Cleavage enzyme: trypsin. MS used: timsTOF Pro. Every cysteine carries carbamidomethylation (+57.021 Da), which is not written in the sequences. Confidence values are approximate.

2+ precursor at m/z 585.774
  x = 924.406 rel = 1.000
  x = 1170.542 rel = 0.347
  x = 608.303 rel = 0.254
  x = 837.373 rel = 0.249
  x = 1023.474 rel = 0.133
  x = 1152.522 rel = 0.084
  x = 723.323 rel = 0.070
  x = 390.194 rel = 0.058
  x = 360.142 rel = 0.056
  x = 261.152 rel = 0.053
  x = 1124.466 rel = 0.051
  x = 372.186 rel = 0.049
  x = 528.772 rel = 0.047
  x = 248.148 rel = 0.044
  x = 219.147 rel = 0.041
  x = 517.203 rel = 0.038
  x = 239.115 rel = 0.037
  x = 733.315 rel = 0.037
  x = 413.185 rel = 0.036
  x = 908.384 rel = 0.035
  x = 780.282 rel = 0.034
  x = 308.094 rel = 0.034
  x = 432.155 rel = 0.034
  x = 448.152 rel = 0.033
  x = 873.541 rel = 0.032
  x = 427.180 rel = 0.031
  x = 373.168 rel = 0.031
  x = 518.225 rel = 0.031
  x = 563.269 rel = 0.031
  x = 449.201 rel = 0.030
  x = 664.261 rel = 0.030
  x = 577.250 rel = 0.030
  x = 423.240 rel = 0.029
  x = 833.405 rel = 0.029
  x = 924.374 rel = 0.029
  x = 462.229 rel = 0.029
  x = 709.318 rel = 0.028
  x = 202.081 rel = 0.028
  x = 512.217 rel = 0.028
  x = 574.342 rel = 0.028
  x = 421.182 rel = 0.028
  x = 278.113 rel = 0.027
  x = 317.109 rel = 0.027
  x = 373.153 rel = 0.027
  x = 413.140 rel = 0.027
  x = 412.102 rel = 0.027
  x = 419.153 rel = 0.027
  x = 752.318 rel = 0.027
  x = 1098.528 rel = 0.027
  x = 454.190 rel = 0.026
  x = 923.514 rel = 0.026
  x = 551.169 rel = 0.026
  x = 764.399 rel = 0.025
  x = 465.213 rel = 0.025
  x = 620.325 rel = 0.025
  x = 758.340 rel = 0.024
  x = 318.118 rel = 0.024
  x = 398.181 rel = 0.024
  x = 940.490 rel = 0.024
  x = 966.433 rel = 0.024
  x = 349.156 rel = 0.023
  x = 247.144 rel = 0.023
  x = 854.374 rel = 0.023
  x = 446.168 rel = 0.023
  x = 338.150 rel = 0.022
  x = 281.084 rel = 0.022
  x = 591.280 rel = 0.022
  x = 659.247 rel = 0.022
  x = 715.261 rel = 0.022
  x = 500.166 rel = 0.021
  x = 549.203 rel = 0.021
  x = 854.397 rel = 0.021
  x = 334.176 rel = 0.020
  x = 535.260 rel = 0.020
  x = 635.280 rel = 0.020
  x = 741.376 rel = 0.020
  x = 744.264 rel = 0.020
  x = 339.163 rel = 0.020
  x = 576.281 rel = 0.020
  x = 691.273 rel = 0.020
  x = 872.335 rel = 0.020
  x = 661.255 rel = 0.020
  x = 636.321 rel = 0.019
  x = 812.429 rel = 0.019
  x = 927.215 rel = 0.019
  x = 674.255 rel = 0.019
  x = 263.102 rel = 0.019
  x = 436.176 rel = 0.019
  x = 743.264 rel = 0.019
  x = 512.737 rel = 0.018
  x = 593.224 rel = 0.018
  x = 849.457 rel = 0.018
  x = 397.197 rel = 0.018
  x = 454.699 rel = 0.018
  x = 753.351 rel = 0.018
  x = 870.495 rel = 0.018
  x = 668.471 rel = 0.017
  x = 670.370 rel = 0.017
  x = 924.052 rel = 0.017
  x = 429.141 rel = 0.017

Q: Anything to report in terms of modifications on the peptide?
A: None to report.

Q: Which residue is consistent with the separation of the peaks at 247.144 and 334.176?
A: Here the gap is 87.032, a match for serine (S) with its residue mass of 87.032.

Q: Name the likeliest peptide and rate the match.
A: FVSNDFAENK
P(correct): 99%
Also possible: none in contention

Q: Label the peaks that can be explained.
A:
- y2, 261.152
- y3, 390.194
- y5, 608.303
- y6, 723.323
- y7, 837.373
- y8, 924.406
- y9, 1023.474
- b2, 247.144
- b3, 334.176
- y3-18, 372.186
- y3-17, 373.168
- y5-17, 591.280
- y8-17^2+, 454.190
- a2, 219.147
- p, 1170.542
- int(SN), 202.081
- int(DF), 263.102
- int(SND), 317.109

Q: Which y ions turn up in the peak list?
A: y2, y3, y5, y6, y7, y8 and y9.

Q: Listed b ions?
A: b2 and b3.

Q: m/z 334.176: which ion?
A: m/z 334.176 is labelled b3, which refers to the first 3 residues (FVS), charge 1+.